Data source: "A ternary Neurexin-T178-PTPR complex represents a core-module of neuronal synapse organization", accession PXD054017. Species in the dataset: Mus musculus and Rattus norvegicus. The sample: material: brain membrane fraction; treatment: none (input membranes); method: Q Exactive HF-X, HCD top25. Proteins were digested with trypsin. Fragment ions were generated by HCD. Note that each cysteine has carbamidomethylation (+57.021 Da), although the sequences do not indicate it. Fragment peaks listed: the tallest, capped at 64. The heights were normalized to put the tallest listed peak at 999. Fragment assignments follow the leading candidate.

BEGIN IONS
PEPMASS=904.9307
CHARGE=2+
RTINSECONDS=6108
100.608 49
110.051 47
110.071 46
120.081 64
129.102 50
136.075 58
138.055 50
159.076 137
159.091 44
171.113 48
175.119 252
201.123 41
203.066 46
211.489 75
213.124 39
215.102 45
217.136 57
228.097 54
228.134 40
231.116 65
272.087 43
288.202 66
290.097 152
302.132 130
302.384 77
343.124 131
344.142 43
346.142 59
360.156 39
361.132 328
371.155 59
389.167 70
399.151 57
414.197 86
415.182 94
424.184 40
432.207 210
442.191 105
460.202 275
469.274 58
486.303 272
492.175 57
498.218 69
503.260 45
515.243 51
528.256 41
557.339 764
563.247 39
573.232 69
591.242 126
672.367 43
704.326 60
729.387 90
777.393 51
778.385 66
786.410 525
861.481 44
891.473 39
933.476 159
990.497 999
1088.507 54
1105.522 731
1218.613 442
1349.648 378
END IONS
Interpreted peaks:
120.08	imm. F
159.08	b2
175.12	y1
203.07	internal SD
215.10	internal DV
228.10	b3-H2O
231.12	internal VM
272.09	internal SSD-H2O
288.20	y2
290.10	internal SSD
302.13	internal SDV
343.12	b4-H2O
346.14	internal DVM
360.16	internal MLN(+0.98)
361.13	b4
389.17	internal SSDV
432.21	a5
442.19	b5-H2O
460.20	b5
469.27	y4-NH3
486.30	y4
557.34	y5
563.25	a6
573.23	b6-H2O
591.24	b6
672.37	y6
704.33	b7
729.39	y7
786.41	y8
933.48	y9
990.50	y10
1088.51	y11-NH3
1105.52	y11
1218.61	y12
1349.65	y13
Proposed peptide: ASSDVMLN(+0.98)GFGGDAPTLR
Assignment confidence: tentative, 40%
Also possible: anything else [tentative, 60%]